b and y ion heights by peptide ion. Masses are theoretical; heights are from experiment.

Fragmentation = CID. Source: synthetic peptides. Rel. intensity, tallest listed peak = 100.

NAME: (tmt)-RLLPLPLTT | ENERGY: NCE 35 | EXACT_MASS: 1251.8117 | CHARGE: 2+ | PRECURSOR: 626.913
1133.761 (2) b8
1032.713 (14) b7
867.555 (1) y8
822.576 (51) b5
754.471 (2) y7
709.492 (2) b4
641.387 (4) y6
612.439 (24) b3
567.384 (100) b8²⁺
544.334 (4) y5
516.860 (80) b7²⁺
499.355 (3) b2
460.318 (21) b6²⁺
431.250 (18) y4
411.792 (15) b5²⁺
386.271 (3) b1
355.250 (3) b4²⁺
221.113 (4) y2

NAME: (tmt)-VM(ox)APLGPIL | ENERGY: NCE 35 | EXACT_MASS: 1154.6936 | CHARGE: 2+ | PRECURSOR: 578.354
1024.606 (7) b8
814.469 (100) b6
757.448 (67) b5
609.397 (23) y6
547.311 (30) b3
399.260 (37) y4
342.239 (30) y3

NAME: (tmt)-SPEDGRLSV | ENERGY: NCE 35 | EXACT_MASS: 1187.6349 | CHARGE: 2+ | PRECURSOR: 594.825
872.447 (28) y8
715.346 (3) b5
658.325 (94) b4
646.352 (20) y6
543.298 (22) b3
536.285 (31) b8²⁺
531.325 (100) y5
492.769 (9) b7²⁺
474.303 (2) y4
436.727 (9) y8²⁺
436.227 (21) b6²⁺
414.255 (2) b2
388.201 (11) y7²⁺
318.202 (3) y3
317.202 (22) b1
205.118 (1) y2

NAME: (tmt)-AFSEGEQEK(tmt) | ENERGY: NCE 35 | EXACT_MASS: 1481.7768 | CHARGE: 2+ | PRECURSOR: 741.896
1182.584 (35) y8
1107.516 (86) b8
1035.516 (86) y7
978.473 (29) b7
948.484 (28) y6
850.414 (39) b6
819.441 (100) y5
762.419 (8) y4
721.372 (21) b5
664.350 (80) b4
633.377 (39) y3
591.796 (5) y8²⁺
535.308 (29) b3
518.261 (7) y7²⁺
505.318 (31) y2
474.745 (11) y6²⁺
448.276 (53) b2
376.276 (90) y1
301.207 (38) b1

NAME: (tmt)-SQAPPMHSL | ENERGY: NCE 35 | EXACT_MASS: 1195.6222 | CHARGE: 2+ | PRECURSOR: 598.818
978.503 (3) b7
841.444 (83) b6
752.376 (2) y7
710.403 (1) b5
681.339 (28) y6
613.351 (6) b4
584.286 (5) y5
533.271 (65) b8²⁺
516.298 (43) b3
489.755 (100) b7²⁺
487.233 (1) y4
445.261 (6) b2
356.193 (24) y3
317.202 (2) b1
219.134 (1) y2

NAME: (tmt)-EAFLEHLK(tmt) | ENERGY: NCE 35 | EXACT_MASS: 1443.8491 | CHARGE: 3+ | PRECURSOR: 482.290
956.504 (2) b6
819.445 (83) b5
755.461 (4) y4
690.402 (44) b4
626.419 (21) y3
577.318 (33) b3
543.829 (5) y7²⁺
535.298 (19) b7²⁺
489.360 (87) y2
434.776 (2) y5²⁺
430.250 (5) b2
378.234 (6) y4²⁺
376.276 (100) y1
359.213 (5) b1
313.713 (54) y3²⁺

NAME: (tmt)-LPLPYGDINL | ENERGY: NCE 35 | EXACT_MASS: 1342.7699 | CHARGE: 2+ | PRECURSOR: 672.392
1212.683 (2) b9
1098.640 (58) b8
1001.530 (10) y9
985.556 (33) b7
870.529 (6) b6
813.507 (20) b5
791.393 (54) y7
650.444 (3) b4
553.391 (100) b3
531.277 (6) y5
359.229 (3) y3
343.254 (12) b1
246.145 (13) y2

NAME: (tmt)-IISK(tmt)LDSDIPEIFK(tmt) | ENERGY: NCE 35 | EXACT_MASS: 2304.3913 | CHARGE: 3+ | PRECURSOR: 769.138
1443.882 (7) b9
1330.798 (4) b8
1292.694 (2) y9
1177.667 (19) y8
1128.739 (1) b6
982.079 (10) y13²⁺
975.608 (27) y6
965.569 (3) b13²⁺
925.537 (6) y12²⁺
892.034 (7) b12²⁺
882.021 (2) y11²⁺
862.524 (55) y5
835.492 (13) b11²⁺
722.445 (52) b9²⁺
665.903 (100) b8²⁺
636.428 (11) y3
608.389 (2) b7²⁺
564.873 (68) b6²⁺
543.370 (1) b3
523.344 (12) y2
507.360 (4) b5²⁺
456.338 (2) b2
450.818 (3) b4²⁺
431.765 (4) y5²⁺
376.276 (9) y1
343.254 (5) b1

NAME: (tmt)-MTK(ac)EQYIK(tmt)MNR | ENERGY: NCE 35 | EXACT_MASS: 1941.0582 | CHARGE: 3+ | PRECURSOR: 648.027
1181.666 (1) y7
1165.612 (5) b7
1053.608 (13) y6
1052.528 (9) b6
890.544 (23) y5
889.465 (19) b5
884.481 (100) b10²⁺
827.459 (17) b9²⁺
791.435 (45) y10²⁺
777.460 (11) y4
761.406 (68) b4
740.911 (8) y9²⁺
655.858 (3) y8²⁺
632.364 (25) b3
591.337 (66) y7²⁺
583.310 (23) b7²⁺
527.307 (13) y6²⁺
462.258 (9) b2
445.236 (8) b5²⁺
420.202 (7) y3
389.234 (5) y4²⁺
381.207 (9) b4²⁺
361.211 (11) b1
316.686 (2) b3²⁺
289.162 (2) y2

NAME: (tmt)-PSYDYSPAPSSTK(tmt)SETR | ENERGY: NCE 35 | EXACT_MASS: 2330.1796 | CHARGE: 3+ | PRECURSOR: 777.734
1639.849 (1) y13
1482.695 (2) b12
1476.786 (2) y12
1389.754 (7) y11
1294.615 (1) b10
1292.701 (2) y10
1221.664 (19) y9
1124.611 (3) y8
1110.531 (18) b8
1079.041 (19) b16²⁺
1039.493 (1) b7
1037.579 (4) y7
1028.517 (73) b15²⁺
1002.989 (3) y16²⁺
963.996 (6) b14²⁺
959.473 (8) y15²⁺
950.547 (3) y6
942.441 (28) b6
920.480 (7) b13²⁺
877.942 (9) y14²⁺
855.409 (13) b5
849.499 (2) y5
820.428 (100) y13²⁺
738.896 (14) y12²⁺
695.380 (43) y11²⁺
692.345 (79) b4
646.854 (3) y10²⁺
611.335 (46) y9²⁺
577.318 (6) b3
519.293 (3) y7²⁺
492.241 (2) y4
475.777 (1) y6²⁺
414.255 (5) b2
405.209 (1) y3
276.167 (19) y2

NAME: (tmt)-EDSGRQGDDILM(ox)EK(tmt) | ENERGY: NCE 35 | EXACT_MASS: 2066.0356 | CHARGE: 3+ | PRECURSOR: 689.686
993.549 (18) y6
878.522 (27) y5
846.391 (9) b13²⁺
797.409 (45) y12²⁺
765.438 (18) y4
708.352 (9) b11²⁺
651.810 (18) b10²⁺
595.268 (100) b9²⁺
537.754 (91) b8²⁺
474.240 (45) b2
376.276 (9) y1

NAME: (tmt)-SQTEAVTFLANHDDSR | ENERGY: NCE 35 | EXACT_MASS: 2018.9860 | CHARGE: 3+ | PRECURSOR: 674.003
1391.737 (1) b11
1277.694 (2) b10
1206.657 (2) b9
1175.544 (3) y10
1093.573 (3) b8
1074.496 (4) y9
946.504 (5) b7
927.428 (8) y8
923.444 (2) b15²⁺
879.928 (100) b14²⁺
845.457 (9) b6
822.415 (6) b13²⁺
814.344 (19) y7
764.901 (4) b12²⁺
746.388 (12) b5
743.307 (12) y6
675.351 (1) b4
637.810 (1) y11²⁺
629.264 (7) y5
588.276 (4) y10²⁺
546.308 (2) b3
537.752 (10) y9²⁺
492.205 (3) y4
464.218 (2) y8²⁺
407.676 (1) y7²⁺
377.178 (2) y3
372.157 (1) y6²⁺
315.136 (1) y5²⁺
262.151 (24) y2

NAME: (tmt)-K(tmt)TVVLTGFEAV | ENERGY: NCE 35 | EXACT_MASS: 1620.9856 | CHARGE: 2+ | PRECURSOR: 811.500
1304.834 (2) b8
1157.766 (2) b7
1100.744 (4) b6
999.697 (9) b5
886.613 (8) b4
787.544 (3) b3
752.961 (51) b10²⁺
736.388 (2) y7
717.442 (100) b9²⁺
688.476 (2) b2
652.921 (25) b8²⁺
587.428 (2) b1
579.387 (14) b7²⁺
550.876 (9) b6²⁺
500.352 (8) b5²⁺